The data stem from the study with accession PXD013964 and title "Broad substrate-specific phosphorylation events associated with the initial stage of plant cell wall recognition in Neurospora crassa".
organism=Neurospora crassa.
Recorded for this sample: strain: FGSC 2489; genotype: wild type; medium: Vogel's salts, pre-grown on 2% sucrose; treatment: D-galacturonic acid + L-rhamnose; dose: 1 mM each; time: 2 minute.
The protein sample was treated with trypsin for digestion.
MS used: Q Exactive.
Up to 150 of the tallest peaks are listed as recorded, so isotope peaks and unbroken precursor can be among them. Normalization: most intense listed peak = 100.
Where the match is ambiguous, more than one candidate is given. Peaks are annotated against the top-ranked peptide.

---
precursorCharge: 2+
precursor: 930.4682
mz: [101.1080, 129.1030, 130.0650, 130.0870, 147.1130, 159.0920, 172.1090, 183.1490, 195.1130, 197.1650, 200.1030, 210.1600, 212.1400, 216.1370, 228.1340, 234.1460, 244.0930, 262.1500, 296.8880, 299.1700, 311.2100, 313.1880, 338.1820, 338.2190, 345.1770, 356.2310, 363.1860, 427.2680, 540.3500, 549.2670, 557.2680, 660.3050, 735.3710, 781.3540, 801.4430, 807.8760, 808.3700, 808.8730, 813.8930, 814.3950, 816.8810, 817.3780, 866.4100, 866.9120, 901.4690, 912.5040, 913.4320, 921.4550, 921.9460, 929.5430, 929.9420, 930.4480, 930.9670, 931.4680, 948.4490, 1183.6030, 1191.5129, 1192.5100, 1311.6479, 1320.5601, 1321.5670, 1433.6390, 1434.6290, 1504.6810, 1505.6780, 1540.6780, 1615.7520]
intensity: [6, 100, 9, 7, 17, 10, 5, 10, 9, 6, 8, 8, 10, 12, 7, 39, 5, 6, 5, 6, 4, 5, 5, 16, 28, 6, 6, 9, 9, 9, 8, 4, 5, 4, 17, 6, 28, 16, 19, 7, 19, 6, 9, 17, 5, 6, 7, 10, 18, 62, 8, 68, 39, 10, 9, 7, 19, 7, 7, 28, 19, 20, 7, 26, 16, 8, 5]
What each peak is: 147.1130 = y1 | 234.1460 = y2 | 363.1860 = y3 | 549.2670 = y4 | 948.4490 = y7 | 1191.5129 = y9 | 1320.5601 = y10 | 1433.6390 = y11 | 1504.6810 = y12 | 816.8810 = y13(2+) | 866.4100 = y14(2+) | 356.2310 = b3 | 427.2680 = b4 | 540.3500 = b5 | 1183.6030 = b10 | 1311.6479 = b11 | 813.8930 = b13(2+) | 129.1030 = y1-H2O | 130.0870 = y1-NH3 | 216.1370 = y2-H2O | 345.1770 = y3-H2O | 660.3050 = y5-NH3 | 1615.7520 = y13-NH3 | 807.8760 = y13-H2O(2+) | 808.3700 = y13-NH3(2+) | 210.1600 = b2-H2O | 338.2190 = b3-H2O | 101.1080 = a1 | 921.4550 = parent-H2O(2+) | 921.9460 = parent-NH3(2+) | 172.1090 = int. QA-CO | 200.1030 = int. QA | 228.1340 = int. VQ | 244.0930 = int. EN | 299.1700 = int. VQA | 313.1880 = int. QAL | 159.0920 = Imm-W | 808.8730 = y13-NH3(2+) M+1 | 814.3950 = b13(2+) M+1 | 817.3780 = y13(2+) M+1 | 866.9120 = y14(2+) M+1 | 1192.5100 = y9 M+1 | 1321.5670 = y10 M+1 | 1505.6780 = y12 M+1
Putative peptide: KVQALENERDQWESK, probability 0.99
Mods: none
Matched intensity: 67%
Bond coverage: 12 of 14
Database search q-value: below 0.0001
Organism: Neurospora crassa